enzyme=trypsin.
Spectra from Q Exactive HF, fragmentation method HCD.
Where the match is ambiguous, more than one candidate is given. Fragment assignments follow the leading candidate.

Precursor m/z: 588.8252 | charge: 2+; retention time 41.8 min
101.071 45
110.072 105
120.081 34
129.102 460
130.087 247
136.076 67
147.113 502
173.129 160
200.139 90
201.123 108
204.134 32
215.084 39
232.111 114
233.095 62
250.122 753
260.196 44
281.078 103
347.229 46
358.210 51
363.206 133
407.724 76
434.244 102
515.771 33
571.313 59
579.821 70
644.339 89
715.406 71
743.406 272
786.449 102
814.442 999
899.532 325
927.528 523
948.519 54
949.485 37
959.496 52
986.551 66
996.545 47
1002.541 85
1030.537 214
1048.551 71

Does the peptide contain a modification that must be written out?
No reportable modification.

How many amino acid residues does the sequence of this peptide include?
Residue count: 11.

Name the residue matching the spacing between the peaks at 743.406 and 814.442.
Spacing 71.036 -> alanine (A), residue mass 71.037.

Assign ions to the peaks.
147.11 → y1 +K
250.12 → y2 +C
363.21 → y3 +I
434.24 → y4 +A
201.12 → b2 +SL
644.34 → b6
743.41 → b7 +V
814.44 → b8 +A
407.72 → b8²⁺
927.53 → b9 +I
1030.54 → b10 +C
515.77 → b10²⁺
129.10 → y1-H2O
130.09 → y1-NH3
232.11 → y2-H2O
233.10 → y2-NH3
959.50 → y9-NH3
173.13 → a2
715.41 → a7
786.45 → a8
899.53 → a9
1002.54 → a10
579.82 → precursor-H2O²⁺

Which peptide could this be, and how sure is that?
SLSREAVAICK, 99%